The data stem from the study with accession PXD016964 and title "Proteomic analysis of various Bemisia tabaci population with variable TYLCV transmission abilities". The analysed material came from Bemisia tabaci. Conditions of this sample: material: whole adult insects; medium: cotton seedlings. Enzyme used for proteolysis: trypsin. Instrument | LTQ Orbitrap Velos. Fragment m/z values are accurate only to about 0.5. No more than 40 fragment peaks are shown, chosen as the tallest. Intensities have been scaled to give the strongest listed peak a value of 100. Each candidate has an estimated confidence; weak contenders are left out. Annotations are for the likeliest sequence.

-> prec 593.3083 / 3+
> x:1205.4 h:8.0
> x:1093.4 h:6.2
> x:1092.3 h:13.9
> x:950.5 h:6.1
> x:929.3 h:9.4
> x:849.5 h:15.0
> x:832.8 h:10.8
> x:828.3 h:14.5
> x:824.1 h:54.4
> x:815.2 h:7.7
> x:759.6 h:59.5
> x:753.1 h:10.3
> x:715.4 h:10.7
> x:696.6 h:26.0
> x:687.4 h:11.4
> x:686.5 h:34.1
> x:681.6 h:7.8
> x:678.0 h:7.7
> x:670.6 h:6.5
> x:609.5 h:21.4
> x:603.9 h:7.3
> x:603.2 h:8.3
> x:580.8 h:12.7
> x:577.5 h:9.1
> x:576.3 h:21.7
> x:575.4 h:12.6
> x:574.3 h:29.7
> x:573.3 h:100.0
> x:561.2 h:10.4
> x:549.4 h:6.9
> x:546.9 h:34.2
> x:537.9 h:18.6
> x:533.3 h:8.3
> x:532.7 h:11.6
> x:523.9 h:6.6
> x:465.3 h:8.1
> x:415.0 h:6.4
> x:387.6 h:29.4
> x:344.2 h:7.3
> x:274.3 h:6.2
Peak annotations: 274.3 is y2, 465.3 is b8^2+, 532.7 is y8^2+, 537.9 is b9-H2O^2+, 546.9 is b9^2+, 561.2 is b4, 573.3 is y4, 574.3 is y4 iso1, 603.2 is b10^2+, 609.5 is y10^2+, 678.0 is y11^2+, 686.5 is y5, 687.4 is y5 iso1, 696.6 is b11^2+, 753.1 is b12^2+, 759.6 is y12^2+, 815.2 is y13-H2O^2+, 824.1 is y13^2+, 828.3 is b7, 849.5 is y6, 929.3 is b8, 950.5 is y7, 1092.3 is b9, 1093.4 is b9 iso1
Top candidate: MEYHPGITYLWIVR - 0.99
Modifications: none | Formula: C85H124N20O20S | Calculated mass: 1776.9021 Da | Precursor mass error: +0.5 ppm | Cleavages seen: 11 of 13 | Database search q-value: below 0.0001 | From protein: Uncharacterized protein (BEMITA_LOCUS3191, A0A9P0A0N4) | Protein positions: 91-104 | Taxon: Bemisia tabaci